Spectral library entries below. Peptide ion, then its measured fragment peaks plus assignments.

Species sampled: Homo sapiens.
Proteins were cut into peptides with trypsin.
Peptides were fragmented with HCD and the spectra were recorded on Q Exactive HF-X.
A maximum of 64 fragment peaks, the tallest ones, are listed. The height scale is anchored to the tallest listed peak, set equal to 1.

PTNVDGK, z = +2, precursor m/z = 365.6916
110.072=0.06
120.082=0.11
125.072=0.04
128.071=0.06
129.103=0.66 <y1-18>
130.087=0.26 <y1-17>
136.077=0.05
141.103=0.08
145.098=0.04
147.113=0.36 <y1>
151.087=0.12
153.066=0.06
153.103=0.07
155.119=0.04
169.098=0.23
171.113=0.38 <a2>
175.087=0.03
175.120=0.09
179.082=0.08
181.098=0.11 <b2-18>
181.134=0.03
183.114=0.06
185.092=0.04
186.124=0.27 <y2-18>
187.109=0.09 <y2-17>
197.093=0.09
197.166=0.05
199.109=0.19 <b2>
200.140=0.07
201.124=0.11
202.132=0.46
204.135=1.00 <y2>
214.119=0.12 <internal NV>
216.099=0.22 <internal TN>
216.136=0.09
218.151=0.03
226.083=0.04
234.123=0.04
238.120=0.03
245.094=0.04
256.130=0.17
262.119=0.04
273.157=0.23
283.142=0.06
295.142=0.09 <b3-18>
301.152=0.06 <y3-18>
307.144=0.04
313.153=0.13 <b3>
315.168=0.06 <internal TNV>
319.162=0.47 <y3>
322.185=0.04
329.147=0.08 <internal NVD>
384.228=0.04 <a4>
412.224=0.05 <b4>
418.231=0.16 <y4>
430.195=0.07 <internal TNVD>
505.242=0.10
515.248=0.06 <y5-17>
527.249=0.08 <b5>
532.274=0.32 <y5>
615.311=0.07 <y6-18>
617.322=0.04
633.323=0.60 <y6>
643.306=0.06
Est. probability: 0.99

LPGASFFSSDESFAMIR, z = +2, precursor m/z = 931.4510
120.081=0.28 <immonium F>
136.076=0.07
155.082=0.42
172.109=0.09
175.120=0.37 <y1>
183.150=0.36 <a2>
198.124=0.11
201.124=0.06
207.113=0.06
211.145=0.22 <b2>
215.104=0.05
216.099=0.05 <internal GAS>
226.119=0.79 <internal PGA>
235.108=0.10
244.167=0.12
268.166=0.31 <b3>
285.157=0.08
288.204=0.10 <y2>
295.141=0.34
311.209=0.35 <a4>
313.151=0.38 <internal PGAS>
339.204=0.26 <b4>
371.172=0.13
382.175=0.06 <internal SFF>
398.242=0.07 <a5>
408.228=0.10 <b5-18>
414.214=0.07
419.245=0.11 <y3>
426.235=0.13 <b5>
432.227=0.17
442.208=0.18
460.221=0.20 <internal PGASF>
490.284=0.11 <y4>
545.312=0.14 <a6>
555.294=0.07 <b6-18>
573.307=0.07 <b6>
579.294=0.10
589.277=0.07
607.290=0.13 <internal PGASFF>
637.354=0.08 <y5>
692.382=0.08 <a7>
720.377=0.06 <b7>
724.386=0.21 <y6>
853.429=0.34 <y7>
866.399=0.15 <y16-17^2>
874.905=0.14 <y16^2>
875.406=1.00
912.511=0.10
922.945=0.09
968.456=0.16 <y8>
1055.488=0.32 <y9>
1056.489=0.36 <y9+i>
1142.520=0.71 <y10>
1143.521=0.91 <y10+i>
1289.590=0.53 <y11>
1290.591=1.00
1436.658=0.20 <y12>
1437.658=0.49
1523.698=0.21 <y13>
1524.693=0.63
1595.726=0.12
1651.751=0.13 <y15>
1652.751=0.48
1749.802=0.07
Est. probability: 0.99